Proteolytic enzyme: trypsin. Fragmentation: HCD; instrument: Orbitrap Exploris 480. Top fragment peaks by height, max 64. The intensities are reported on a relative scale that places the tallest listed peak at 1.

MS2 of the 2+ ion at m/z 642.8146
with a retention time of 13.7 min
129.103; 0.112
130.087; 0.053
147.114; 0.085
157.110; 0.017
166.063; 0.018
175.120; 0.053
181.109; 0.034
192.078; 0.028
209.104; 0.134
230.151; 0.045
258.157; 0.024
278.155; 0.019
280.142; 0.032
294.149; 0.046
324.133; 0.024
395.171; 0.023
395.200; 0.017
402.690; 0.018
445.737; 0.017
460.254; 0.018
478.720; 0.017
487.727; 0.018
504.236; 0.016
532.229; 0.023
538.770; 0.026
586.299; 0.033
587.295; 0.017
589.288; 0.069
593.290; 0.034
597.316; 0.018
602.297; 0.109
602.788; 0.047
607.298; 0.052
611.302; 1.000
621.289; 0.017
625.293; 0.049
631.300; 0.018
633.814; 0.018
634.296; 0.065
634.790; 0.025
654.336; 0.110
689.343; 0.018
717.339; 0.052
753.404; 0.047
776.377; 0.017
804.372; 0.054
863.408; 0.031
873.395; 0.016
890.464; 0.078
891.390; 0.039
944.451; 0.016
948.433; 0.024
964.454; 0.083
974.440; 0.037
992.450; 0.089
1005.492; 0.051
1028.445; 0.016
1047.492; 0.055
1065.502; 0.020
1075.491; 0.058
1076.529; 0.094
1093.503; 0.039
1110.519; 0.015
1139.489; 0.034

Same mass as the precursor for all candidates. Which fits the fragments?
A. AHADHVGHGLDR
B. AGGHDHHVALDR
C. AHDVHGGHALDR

Which one? A, AHADHVGHGLDR. Series b and y, matched ions: 17 for A, 3 for B and 7 for C.

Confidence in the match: 99%
Interpreted peaks: [(175.12, "y1"), (460.25, "y4"), (597.32, "y5"), (654.34, "y6"), (753.40, "y7"), (890.46, "y8"), (445.74, "y8 2+"), (1005.49, "y9"), (1076.53, "y10"), (538.77, "y10 2+"), (607.30, "y11 2+"), (209.10, "b2"), (280.14, "b3"), (395.17, "b4"), (532.23, "b5"), (631.30, "b6"), (1110.52, "b11"), (157.11, "y1-H2O"), (181.11, "a2"), (504.24, "a5"), (633.81, "precursor-H2O 2+"), (324.13, "internal HAD")]